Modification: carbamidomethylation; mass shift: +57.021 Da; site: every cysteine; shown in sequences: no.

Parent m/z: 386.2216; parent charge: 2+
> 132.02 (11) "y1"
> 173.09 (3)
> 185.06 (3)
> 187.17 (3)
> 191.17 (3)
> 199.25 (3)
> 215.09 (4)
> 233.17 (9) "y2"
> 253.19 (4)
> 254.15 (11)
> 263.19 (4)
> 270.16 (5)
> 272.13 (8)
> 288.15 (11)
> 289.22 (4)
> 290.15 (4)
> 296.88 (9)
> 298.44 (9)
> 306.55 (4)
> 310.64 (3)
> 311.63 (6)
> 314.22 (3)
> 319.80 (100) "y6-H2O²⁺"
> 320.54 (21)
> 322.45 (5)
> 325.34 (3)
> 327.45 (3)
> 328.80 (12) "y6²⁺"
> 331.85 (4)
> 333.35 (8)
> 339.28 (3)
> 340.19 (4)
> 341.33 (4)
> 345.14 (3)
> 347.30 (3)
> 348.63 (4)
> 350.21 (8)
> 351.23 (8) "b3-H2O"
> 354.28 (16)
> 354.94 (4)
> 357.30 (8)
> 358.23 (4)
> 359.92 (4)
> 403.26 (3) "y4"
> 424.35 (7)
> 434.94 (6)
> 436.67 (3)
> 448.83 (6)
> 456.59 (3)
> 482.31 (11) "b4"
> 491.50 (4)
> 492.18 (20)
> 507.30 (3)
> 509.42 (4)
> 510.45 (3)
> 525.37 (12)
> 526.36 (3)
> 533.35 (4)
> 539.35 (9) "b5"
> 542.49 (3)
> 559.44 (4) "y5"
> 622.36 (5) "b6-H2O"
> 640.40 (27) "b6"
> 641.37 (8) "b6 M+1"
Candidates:
1) DPRLGTI (near certain)
Monoisotopic mass: 770.4287 Da; Bond coverage: 6 of 6; Protein match: DNA-directed RNA polymerase II subunit rpb1 (rpb1, P36594); Observed mass: 770.429 Da; Order not fixed by the main ion series: none

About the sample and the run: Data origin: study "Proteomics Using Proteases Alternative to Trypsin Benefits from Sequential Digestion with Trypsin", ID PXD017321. Biological source: Schizosaccharomyces pombe OY26. Recorded for this sample: strain: oy26; material: whole cell lysate; extract: in-gel digest with AspN. The enzyme used for digestion was Asp-N. Instrument: LTQ Orbitrap Elite, CID. Fragment m/z values are accurate only to about 0.5.